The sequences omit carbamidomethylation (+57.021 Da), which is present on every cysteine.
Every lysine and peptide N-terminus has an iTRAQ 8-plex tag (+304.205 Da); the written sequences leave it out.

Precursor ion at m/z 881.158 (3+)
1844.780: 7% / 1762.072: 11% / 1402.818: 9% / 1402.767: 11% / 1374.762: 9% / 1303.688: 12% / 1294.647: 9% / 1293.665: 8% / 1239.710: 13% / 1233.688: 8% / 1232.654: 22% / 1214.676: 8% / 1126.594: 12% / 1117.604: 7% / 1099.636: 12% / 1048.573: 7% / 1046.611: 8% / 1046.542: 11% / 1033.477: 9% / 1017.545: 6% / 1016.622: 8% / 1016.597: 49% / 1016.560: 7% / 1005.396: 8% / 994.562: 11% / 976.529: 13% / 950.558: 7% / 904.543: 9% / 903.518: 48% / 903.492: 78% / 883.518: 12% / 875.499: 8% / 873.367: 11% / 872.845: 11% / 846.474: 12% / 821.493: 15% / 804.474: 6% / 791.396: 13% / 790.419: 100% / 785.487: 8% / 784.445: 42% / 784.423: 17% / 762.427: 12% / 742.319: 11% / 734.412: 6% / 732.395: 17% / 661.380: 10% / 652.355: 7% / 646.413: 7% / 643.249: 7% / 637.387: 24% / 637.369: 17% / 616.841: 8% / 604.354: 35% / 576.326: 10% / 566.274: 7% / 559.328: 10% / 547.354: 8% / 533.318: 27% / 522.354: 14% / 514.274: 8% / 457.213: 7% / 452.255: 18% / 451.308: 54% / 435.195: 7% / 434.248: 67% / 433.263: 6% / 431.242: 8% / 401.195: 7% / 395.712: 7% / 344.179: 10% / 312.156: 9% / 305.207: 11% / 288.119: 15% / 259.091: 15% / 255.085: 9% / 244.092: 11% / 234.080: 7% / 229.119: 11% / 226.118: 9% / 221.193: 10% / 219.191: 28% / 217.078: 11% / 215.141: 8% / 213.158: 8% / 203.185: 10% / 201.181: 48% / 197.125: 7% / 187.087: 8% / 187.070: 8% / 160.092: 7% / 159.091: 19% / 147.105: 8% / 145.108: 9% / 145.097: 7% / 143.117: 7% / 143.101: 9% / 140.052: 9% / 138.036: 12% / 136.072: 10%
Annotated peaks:
TDA internal 288.12
y5-H2O++ 433.26
b1+ 434.25
y1+ 451.31
b2+ 533.32
b3+ 604.35
y3+ 637.39
b4+ 661.38
a5+ 762.43
y4+ 784.45
b5+ 790.42
y5+ 883.52
b6+ 903.52
y6-NH3+ 994.56
b7+ 1016.60
y17-NH3++ 1046.54
b8-H2O+ 1099.64
y7+ 1126.59
b9-H2O+ 1214.68
b9+ 1232.65
y8+ 1239.71
b10+ 1303.69
a11+ 1374.76
b11+ 1402.77
ID: EVAGELITDAVIDQVFGEK, 99%
Explained intensity: 42%; Bonds covered: 15 of 18; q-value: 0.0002; Organism: Arachis hypogaea; Precursor neutral mass: 2640.452 Da; Residues whose order the peaks leave open: T8-D9, D13-Q14, G17-E18

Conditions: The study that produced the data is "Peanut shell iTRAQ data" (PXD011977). Taxon: Arachis hypogaea. Proteolysis: trypsin. MS used: TripleTOF 5600.